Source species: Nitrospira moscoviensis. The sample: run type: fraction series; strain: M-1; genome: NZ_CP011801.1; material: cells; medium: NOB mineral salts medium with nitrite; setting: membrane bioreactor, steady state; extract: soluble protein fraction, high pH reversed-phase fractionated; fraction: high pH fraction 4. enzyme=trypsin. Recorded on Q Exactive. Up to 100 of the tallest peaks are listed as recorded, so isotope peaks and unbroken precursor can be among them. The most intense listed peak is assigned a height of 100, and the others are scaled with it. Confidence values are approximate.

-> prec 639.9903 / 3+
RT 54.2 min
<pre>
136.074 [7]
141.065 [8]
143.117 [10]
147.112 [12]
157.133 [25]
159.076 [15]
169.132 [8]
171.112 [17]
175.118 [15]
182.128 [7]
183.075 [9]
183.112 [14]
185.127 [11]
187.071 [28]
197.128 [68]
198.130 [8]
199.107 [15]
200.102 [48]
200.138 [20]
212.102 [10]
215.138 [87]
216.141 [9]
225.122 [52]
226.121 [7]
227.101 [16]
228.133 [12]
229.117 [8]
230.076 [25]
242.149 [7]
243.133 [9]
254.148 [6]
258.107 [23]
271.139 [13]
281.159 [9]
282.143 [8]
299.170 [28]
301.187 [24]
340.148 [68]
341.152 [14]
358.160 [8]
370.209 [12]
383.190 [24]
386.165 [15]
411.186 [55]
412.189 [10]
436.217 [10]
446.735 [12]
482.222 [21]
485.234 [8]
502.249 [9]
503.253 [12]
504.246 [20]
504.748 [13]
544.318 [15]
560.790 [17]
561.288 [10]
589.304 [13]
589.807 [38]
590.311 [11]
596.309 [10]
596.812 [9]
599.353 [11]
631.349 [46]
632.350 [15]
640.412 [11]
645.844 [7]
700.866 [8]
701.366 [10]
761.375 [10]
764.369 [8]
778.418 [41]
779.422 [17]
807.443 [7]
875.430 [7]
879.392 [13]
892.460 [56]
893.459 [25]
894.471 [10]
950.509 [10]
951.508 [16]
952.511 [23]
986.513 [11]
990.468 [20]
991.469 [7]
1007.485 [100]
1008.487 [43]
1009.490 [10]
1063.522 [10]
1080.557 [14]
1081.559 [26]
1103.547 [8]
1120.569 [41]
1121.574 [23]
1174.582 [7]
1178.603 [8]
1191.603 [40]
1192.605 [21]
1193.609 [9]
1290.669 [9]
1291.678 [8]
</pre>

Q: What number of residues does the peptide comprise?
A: The peptide is 18 residues long.

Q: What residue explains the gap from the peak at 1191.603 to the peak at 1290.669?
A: They sit 99.066 apart, and that matches valine (V) (residue mass 99.068).

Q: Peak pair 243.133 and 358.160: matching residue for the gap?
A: Gap: 115.027 | Match: aspartate (D) | Residue mass: 115.027

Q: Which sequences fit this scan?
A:
* ELDAAQVALN[Deamidated]NFSSRPGK, probability 99%

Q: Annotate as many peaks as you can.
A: 1007.485 is y9, 215.138 is a2, 340.148 is b3-18, 892.460 is y8, 411.186 is b4-18, 225.122 is b2-18, 200.102 is internal AQ, 631.349 is y6, 1008.487 is y9 13C, 1120.569 is y10, 778.418 is y7, 1191.603 is y11, 187.071 is internal DA, 299.170 is internal AQV, 893.459 is y8 13C, 157.133 is internal AL-28, 230.076 is internal N[Deamidated]N, 301.187 is y3, 1121.574 is y10 13C, 258.107 is internal DAA, 482.222 is b5-18, 1192.605 is y11 13C, 990.468 is y9-17, 200.138 is internal QV-28, 504.246 is y9^2, 171.112 is internal VA, 560.790 is y10^2, 779.422 is y7 13C, 386.165 is internal DAAQ, 159.076 is internal DA-28, 544.318 is y5, 632.350 is y6 13C, 341.152 is b3-18 13C, 504.748 is y9^2 13C, 271.139 is internal AAQ, 370.209 is internal AAQV, 228.133 is internal QV, 446.735 is y8^2, 147.112 is y1, 185.127 is internal AL, 701.366 is y13-18^2 13C, 596.309 is y11^2, 1009.490 is y9 13C2, 412.189 is b4-18 13C, 143.117 is internal VA-28, 561.288 is y10^2 13C, 1193.609 is y11 13C2, 596.812 is y11^2 13C, 216.141 is a2 13C, 243.133 is b2, 1290.669 is y12, 700.866 is y13-18^2, 358.160 is b3, 229.117 is internal LD, 1291.678 is y12 13C, 1103.547 is y10-17, 645.844 is y12^2, 875.430 is y8-17, 991.469 is y9-17 13C, 1174.582 is y11-17

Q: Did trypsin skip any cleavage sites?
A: Missed cleavages: none.